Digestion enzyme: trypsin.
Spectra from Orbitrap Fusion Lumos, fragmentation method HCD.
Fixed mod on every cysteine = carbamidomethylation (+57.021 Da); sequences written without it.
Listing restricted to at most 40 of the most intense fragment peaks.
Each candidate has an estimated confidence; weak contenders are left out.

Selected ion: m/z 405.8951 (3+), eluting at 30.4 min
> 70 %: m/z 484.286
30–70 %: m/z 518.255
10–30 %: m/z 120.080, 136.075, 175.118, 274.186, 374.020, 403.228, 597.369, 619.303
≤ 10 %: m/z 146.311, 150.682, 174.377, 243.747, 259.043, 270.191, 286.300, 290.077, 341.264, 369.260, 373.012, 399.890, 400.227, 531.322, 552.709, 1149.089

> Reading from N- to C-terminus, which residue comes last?
Arginine (R).

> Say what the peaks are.
175.118: y1; 274.186: y2; 403.228: y3; 518.255: y4; 619.303: y5; 270.191: b2; 369.260: b3; 484.286: b4; 597.369: b5; 341.264: a3; 399.890: parent-H2O³⁺; 400.227: parent-H2O³⁺ iso1

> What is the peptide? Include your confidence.
RLVDLTDEVR (99%)

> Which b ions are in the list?
b2, b3, b4 and b5.

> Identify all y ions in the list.
y1, y2, y3, y4 and y5.